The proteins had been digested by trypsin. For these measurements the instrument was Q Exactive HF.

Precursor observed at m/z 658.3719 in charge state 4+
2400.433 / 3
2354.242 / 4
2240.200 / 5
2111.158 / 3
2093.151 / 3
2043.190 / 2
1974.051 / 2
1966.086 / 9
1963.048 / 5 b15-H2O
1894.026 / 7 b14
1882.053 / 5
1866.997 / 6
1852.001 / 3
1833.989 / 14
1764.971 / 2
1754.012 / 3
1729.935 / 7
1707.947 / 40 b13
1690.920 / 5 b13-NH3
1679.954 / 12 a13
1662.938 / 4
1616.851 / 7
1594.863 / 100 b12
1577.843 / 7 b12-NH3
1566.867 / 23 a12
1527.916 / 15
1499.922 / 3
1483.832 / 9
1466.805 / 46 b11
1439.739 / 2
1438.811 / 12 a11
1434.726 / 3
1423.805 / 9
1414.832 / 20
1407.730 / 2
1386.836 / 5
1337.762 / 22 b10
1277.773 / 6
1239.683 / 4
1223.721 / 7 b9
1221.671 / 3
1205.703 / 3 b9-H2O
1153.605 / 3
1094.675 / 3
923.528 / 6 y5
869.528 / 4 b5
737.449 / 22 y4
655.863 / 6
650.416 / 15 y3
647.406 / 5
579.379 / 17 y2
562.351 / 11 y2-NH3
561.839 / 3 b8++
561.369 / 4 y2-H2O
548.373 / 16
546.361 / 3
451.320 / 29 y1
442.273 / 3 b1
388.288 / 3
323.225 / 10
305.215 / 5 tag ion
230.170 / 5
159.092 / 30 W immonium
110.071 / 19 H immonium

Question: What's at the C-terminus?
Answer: K (lysine).

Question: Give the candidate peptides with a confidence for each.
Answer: [+304.2071]-HGTLRPGVTNEQLWSAQK[+304.2071] - 99%

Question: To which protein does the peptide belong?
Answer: Sideroflexin-5 (Sfxn5, Q8CFD0), residues 74 to 91.

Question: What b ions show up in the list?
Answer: b1, b5, b8, b9, b10, b11, b12, b13 and b14.